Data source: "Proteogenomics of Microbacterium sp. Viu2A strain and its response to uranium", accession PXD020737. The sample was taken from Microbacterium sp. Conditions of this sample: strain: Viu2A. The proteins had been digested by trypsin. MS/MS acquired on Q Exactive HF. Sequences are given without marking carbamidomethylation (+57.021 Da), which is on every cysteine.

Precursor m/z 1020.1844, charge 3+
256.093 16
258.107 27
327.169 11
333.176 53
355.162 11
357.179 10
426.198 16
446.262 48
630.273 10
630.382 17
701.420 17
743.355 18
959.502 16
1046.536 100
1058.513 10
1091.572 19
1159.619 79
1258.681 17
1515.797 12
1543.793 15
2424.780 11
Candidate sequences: {"ADSVDAALAATAGDKSVEQVISEEAAIIGEK": 0.90}
Modified residues: none | Elemental formula: C129H216N34O51 | Theoretical neutral mass: 3057.5354 Da | Mass error: -1.3 ppm | Explained intensity: 85% | Bonds covered: 11 of 30 | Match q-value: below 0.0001 | Precursor neutral mass: 3057.531 Da
Identified fragments: 256.093: b3-H2O, 258.107: EQ internal, 333.176: y3, 355.162: b4-H2O, 357.179: VEQ internal, 446.262: y4, 630.273: b7, 630.382: y6, 701.420: y7, 743.355: b8, 959.502: y9, 1046.536: y10, 1159.619: y11, 1258.681: y12, 1515.797: y14